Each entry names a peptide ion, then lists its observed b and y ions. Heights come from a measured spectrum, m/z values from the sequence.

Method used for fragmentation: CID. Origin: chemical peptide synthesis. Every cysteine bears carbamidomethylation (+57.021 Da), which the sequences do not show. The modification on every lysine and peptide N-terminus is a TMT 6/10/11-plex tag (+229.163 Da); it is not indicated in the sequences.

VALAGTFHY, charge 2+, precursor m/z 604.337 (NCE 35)
BEGIN PEAKS
319.140[0.25] (y2)
329.239[0.04] (b1)
400.276[0.05] (b2)
466.208[0.05] (y3)
513.800[1.00] (b8++)
567.256[0.01] (y4)
584.397[0.09] (b4)
624.278[0.03] (y5)
641.418[0.06] (b5)
695.315[0.03] (y6)
742.466[0.30] (b6)
808.399[0.02] (y7)
879.436[0.04] (y8)
889.534[0.74] (b7)
END PEAKS

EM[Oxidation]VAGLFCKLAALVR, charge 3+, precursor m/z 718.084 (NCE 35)
BEGIN PEAKS
883.491[0.50] (b12++)
940.033[0.50] (b13++)
989.567[1.00] (b14++)
999.688[0.50] (y7)
END PEAKS

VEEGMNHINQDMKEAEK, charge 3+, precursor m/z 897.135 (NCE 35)
BEGIN PEAKS
329.239[0.06] (b1)
376.276[0.19] (y1)
458.281[0.12] (b2)
505.318[0.08] (y2)
513.747[0.08] (b7++)
531.832[0.04] (y5++)
570.289[0.06] (b8++)
576.355[0.15] (y3)
587.324[0.17] (b3)
597.352[1.00] (y6++)
627.311[0.06] (b9++)
644.345[0.06] (b4)
654.865[0.07] (y7++)
691.340[0.04] (b10++)
705.398[0.12] (y4)
718.895[0.06] (y8++)
748.854[0.10] (b11++)
775.386[0.28] (b5)
814.374[0.08] (b12++)
832.458[0.26] (y10++)
889.429[0.21] (b6)
900.988[0.01] (y11++)
958.009[0.06] (y12++)
993.003[0.14] (b13++)
1023.529[0.03] (y13++)
1026.488[0.15] (b7)
1052.040[0.18] (y14++)
1057.524[0.24] (b14++)
1062.656[0.11] (y5)
1093.043[0.06] (b15++)
1116.561[0.18] (y15++)
1139.572[0.08] (b8)
1157.564[0.21] (b16++)
1181.083[0.21] (y16++)
1193.696[0.11] (y6)
1253.615[0.03] (b9)
1308.723[0.06] (y7)
1381.673[0.04] (b10)
1436.782[0.07] (y8)
1496.700[0.24] (b11)
1550.825[0.07] (y9)
END PEAKS

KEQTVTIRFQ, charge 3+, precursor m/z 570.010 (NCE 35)
BEGIN PEAKS
294.145[0.30] (y2)
358.739[1.00] (b2++)
382.227[0.06] (y6++)
422.768[0.70] (b3++)
450.246[0.09] (y3)
473.292[0.91] (b4++)
496.780[0.06] (y8++)
522.826[0.55] (b5++)
563.330[0.09] (y4)
573.350[0.39] (b6++)
587.428[0.09] (b1)
629.892[0.45] (b7++)
664.378[0.45] (y5)
707.943[0.18] (b8++)
716.471[0.06] (b2)
763.446[0.45] (y6)
781.477[0.12] (b9++)
864.494[0.36] (y7)
992.552[0.33] (y8)
1044.645[0.03] (b5)
1121.595[0.12] (y9)
END PEAKS

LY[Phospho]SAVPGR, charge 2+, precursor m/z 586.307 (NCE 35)
BEGIN PEAKS
175.119[0.04] (y1)
329.193[0.80] (y3)
343.254[0.03] (b1)
428.262[0.05] (y4)
499.299[0.02] (y5)
673.316[0.02] (b3)
744.353[0.20] (b4)
829.360[0.04] (y7)
843.422[1.00] (b5)
997.496[0.05] (b7)
END PEAKS

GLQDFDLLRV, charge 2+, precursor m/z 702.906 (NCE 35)
BEGIN PEAKS
274.187[0.01] (y2)
287.192[0.03] (b1)
387.271[0.02] (y3)
400.276[0.05] (b2)
500.355[0.81] (y4)
528.334[0.08] (b3)
615.382[0.02] (y5)
643.361[0.87] (b4)
644.367[0.53] (b9++)
762.451[0.67] (y6)
790.430[0.05] (b5)
877.478[0.04] (y7)
905.457[1.00] (b6)
1005.536[0.04] (y8)
1018.541[0.16] (b7)
1118.620[0.02] (y9)
1131.625[0.09] (b8)
END PEAKS

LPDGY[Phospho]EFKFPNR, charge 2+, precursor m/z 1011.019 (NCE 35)
BEGIN PEAKS
343.254[0.37] (b1)
386.215[0.11] (y3)
440.307[0.01] (b2)
519.308[0.01] (y6++)
533.283[0.21] (y4)
555.334[1.00] (b3)
612.355[0.02] (b4)
705.344[0.02] (y8++)
733.855[0.36] (y9++)
744.881[0.02] (b8++)
791.369[0.11] (y10++)
818.415[0.05] (b9++)
839.895[0.65] (y11++)
855.385[0.04] (b5)
866.941[0.02] (b10++)
890.541[0.08] (y5)
923.963[0.12] (b11++)
984.428[0.21] (b6)
1037.609[0.15] (y6)
1131.496[0.08] (b7)
1166.652[0.02] (y7)
1409.682[0.02] (y8)
1466.703[0.65] (y9)
1488.754[0.11] (b8)
1581.730[0.19] (y10)
1635.822[0.14] (b9)
1678.783[0.26] (y11)
1846.918[0.05] (b11)
END PEAKS

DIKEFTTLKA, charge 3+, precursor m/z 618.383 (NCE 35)
BEGIN PEAKS
345.197[0.33] (b1)
408.273[0.22] (b3++)
447.313[0.31] (y2)
458.281[0.31] (b2)
472.794[0.58] (b4++)
546.329[0.61] (b5++)
560.397[0.28] (y3)
596.853[0.25] (b6++)
647.376[0.17] (b7++)
661.445[0.33] (y4)
698.434[0.28] (y8++)
703.918[0.36] (b8++)
754.976[1.00] (y9++)
762.492[0.42] (y5)
815.539[0.03] (b3)
909.561[0.31] (y6)
944.582[0.03] (b4)
1038.603[0.08] (y7)
1406.830[0.03] (b8)
END PEAKS

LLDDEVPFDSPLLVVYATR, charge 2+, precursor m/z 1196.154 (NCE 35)
BEGIN PEAKS
343.254[0.02] (b1)
456.338[0.03] (b2)
510.267[0.02] (y4)
571.365[0.17] (b3)
609.336[0.03] (y5)
686.392[0.31] (b4)
708.404[0.02] (y6)
788.940[0.01] (y14++)
815.435[0.32] (b5)
821.488[0.02] (y7)
914.503[0.54] (b6)
934.572[0.01] (y8)
1011.556[0.01] (b7)
1031.625[0.07] (y9)
1118.657[0.79] (y10)
1158.624[0.03] (b8)
1233.684[0.03] (y11)
1273.651[0.45] (b9)
1360.683[0.03] (b10)
1380.752[0.03] (y12)
1477.805[1.00] (y13)
1576.873[0.10] (y14)
1683.904[0.01] (b13)
1705.916[0.19] (y15)
1782.973[0.04] (b14)
1820.943[0.14] (y16)
1882.041[0.02] (b15)
1935.970[0.03] (y17)
END PEAKS

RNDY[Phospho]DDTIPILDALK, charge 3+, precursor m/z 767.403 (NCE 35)
BEGIN PEAKS
245.184[0.06] (y2++)
250.661[0.03] (b2++)
308.174[0.02] (b3++)
376.276[1.00] (y1)
386.271[0.03] (b1)
394.758[0.03] (y5++)
429.689[0.04] (b4++)
451.300[0.02] (y6++)
487.203[0.09] (b5++)
489.360[0.63] (y2)
500.314[0.76] (b2)
544.716[0.13] (b6++)
556.368[0.20] (y8++)
560.397[0.45] (y3)
595.240[0.55] (b7++)
615.341[0.07] (b3)
651.782[0.51] (b8++)
664.405[0.07] (y10++)
675.424[0.73] (y4)
700.308[0.26] (b9++)
721.919[0.17] (y11++)
756.850[0.50] (b10++)
788.508[0.38] (y5)
813.392[0.44] (b11++)
843.434[0.06] (y12++)
858.371[0.08] (b4)
870.906[0.30] (b12++)
900.947[0.08] (y13++)
901.592[0.14] (y6)
906.424[0.90] (b13++)
957.969[0.15] (y14++)
962.966[0.46] (b14++)
973.398[0.13] (b5)
998.645[0.93] (y7)
1088.425[0.11] (b6)
1111.729[0.02] (y8)
1189.472[0.07] (b7)
1212.776[0.03] (y9)
1302.557[0.52] (b8)
1327.803[0.02] (y10)
1512.693[0.01] (b10)
1685.860[0.01] (y12)
END PEAKS

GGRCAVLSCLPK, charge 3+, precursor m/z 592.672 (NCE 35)
BEGIN PEAKS
237.168[0.05] (y2++)
250.661[0.02] (b3++)
330.676[0.03] (b4++)
366.195[0.03] (b5++)
376.276[0.17] (y1)
415.729[0.09] (b6++)
472.271[0.18] (b7++)
473.328[1.00] (y2)
500.314[0.04] (b3)
515.787[0.09] (b8++)
558.836[0.02] (y8++)
586.413[0.18] (y3)
595.802[0.28] (b9++)
638.851[0.19] (y9++)
652.344[0.44] (b10++)
660.345[0.01] (b4)
700.871[0.04] (b11++)
716.902[0.04] (y10++)
731.382[0.02] (b5)
745.413[0.01] (y11++)
746.443[0.08] (y4)
830.450[0.03] (b6)
833.475[0.10] (y5)
943.534[0.04] (b7)
946.559[0.04] (y6)
1030.567[0.02] (b8)
1190.597[0.02] (b9)
1276.695[0.02] (y9)
1303.681[0.05] (b10)
END PEAKS